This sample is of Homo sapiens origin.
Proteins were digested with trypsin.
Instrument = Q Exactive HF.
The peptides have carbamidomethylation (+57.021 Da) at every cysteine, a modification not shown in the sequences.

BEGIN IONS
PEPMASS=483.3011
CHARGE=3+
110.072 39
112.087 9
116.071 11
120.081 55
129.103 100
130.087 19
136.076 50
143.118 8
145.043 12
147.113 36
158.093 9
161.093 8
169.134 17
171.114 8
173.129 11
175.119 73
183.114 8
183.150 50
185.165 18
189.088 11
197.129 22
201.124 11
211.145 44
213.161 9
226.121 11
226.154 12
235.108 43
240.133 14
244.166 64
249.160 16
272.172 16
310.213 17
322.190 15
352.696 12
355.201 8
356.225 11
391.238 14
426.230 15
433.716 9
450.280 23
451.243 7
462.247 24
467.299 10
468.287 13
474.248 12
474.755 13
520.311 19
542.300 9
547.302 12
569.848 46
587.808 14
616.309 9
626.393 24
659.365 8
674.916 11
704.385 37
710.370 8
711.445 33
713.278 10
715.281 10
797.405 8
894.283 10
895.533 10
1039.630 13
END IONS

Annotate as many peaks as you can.
y1 +K 147.11 | y2 +P 244.17 | y6 711.45 | y6^2+ 356.23 | y9^2+ +AEK 520.31 | y10^2+ +V 569.85 | y11^2+ +L 626.39 | y12^2+ +P 674.92 | y12^3+ 450.28 | b2 +VP 197.13 | b3 +L 310.21 | y1-H2O 129.10 | y1-NH3 130.09 | y2-H2O 226.15 | y3-H2O 355.20 | a2 169.13

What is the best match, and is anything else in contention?
VPLVAEKPLKEPK (prob. 0.99)